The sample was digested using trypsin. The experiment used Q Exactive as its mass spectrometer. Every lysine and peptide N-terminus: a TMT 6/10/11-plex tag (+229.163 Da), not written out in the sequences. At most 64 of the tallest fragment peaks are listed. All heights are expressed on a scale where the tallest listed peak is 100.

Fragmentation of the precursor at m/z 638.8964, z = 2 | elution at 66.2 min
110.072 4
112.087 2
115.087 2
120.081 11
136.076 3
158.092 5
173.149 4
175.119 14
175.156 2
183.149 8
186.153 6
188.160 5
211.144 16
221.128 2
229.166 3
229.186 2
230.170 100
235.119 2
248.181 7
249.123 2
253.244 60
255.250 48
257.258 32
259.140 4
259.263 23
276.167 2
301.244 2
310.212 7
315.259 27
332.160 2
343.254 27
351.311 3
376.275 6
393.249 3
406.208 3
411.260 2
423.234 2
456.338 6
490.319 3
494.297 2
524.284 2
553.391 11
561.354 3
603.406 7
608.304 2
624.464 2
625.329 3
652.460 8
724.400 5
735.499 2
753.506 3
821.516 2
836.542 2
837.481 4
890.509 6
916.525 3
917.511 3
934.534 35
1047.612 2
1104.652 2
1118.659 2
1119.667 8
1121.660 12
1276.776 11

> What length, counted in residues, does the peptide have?
Length: 9 residues.

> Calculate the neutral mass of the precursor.
Multiplying (m/z − 1.00728) by 2 gives a neutral mass of 1275.778 Da.

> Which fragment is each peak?
175.119 -> y1; 276.167 -> y2; 423.234 -> y3; 524.284 -> y4; 625.329 -> y5; 724.400 -> y6; 837.481 -> y7; 934.534 -> y8; 343.254 -> b1; 553.391 -> b3; 652.460 -> b4; 753.506 -> b5; 158.092 -> y1-NH3; 259.140 -> y2-NH3; 406.208 -> y3-NH3; 608.304 -> y5-NH3; 916.525 -> y8-H2O; 917.511 -> y8-NH3; 735.499 -> b5-H2O; 836.542 -> b6-H2O; 315.259 -> a1; 624.464 -> a4; 1276.776 -> p; 310.212 -> int PLV; 411.260 -> int PLVT; 112.087 -> immonium R-NH3; 120.081 -> immonium F; 230.170 -> intact tag

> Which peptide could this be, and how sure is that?
LPLVTTFTR 99%

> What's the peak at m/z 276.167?
m/z 276.167 is labelled y2, which refers to the last 2 residues (TR), charge 1+.

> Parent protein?
Protein disulfide-isomerase (KIW84_076133, A0A9D4VVN5, Pisum sativum), residues 309 to 317.

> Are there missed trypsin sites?
None.